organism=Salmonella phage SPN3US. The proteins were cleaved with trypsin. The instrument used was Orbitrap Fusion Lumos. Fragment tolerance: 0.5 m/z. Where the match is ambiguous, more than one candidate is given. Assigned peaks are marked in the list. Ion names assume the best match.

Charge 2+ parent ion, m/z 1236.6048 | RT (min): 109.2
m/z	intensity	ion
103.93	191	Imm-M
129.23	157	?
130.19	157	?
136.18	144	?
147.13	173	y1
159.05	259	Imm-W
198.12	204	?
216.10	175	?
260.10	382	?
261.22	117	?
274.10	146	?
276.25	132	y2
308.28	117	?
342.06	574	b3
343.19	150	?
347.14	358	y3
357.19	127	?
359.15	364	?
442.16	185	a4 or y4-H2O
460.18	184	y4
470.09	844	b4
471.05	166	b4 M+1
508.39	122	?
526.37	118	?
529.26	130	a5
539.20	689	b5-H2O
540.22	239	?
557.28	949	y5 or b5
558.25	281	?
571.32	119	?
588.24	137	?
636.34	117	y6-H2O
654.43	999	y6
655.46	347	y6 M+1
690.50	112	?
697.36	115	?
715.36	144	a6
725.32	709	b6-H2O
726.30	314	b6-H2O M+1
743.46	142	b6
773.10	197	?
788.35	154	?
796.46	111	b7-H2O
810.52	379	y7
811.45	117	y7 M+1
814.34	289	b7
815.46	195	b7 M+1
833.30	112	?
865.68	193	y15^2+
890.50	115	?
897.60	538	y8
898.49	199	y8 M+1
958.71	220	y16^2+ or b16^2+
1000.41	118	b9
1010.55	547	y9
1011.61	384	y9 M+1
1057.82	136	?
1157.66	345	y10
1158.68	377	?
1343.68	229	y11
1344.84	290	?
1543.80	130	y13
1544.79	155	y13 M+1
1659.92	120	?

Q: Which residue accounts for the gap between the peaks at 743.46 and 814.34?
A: The residue matching the gap of 70.88 is alanine (A), residue mass 71.04.

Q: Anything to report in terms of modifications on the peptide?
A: Yes, it bears cyclisation to pyroglutamate on the N-terminus.

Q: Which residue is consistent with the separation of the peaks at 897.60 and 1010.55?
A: The gap comes to 112.95. The residue that fits is leucine or isoleucine (L/I), residue mass 113.08.

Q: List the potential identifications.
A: (-17.03)-QVMQSWADAEWFLSRPPLAEK (confidence 0.99)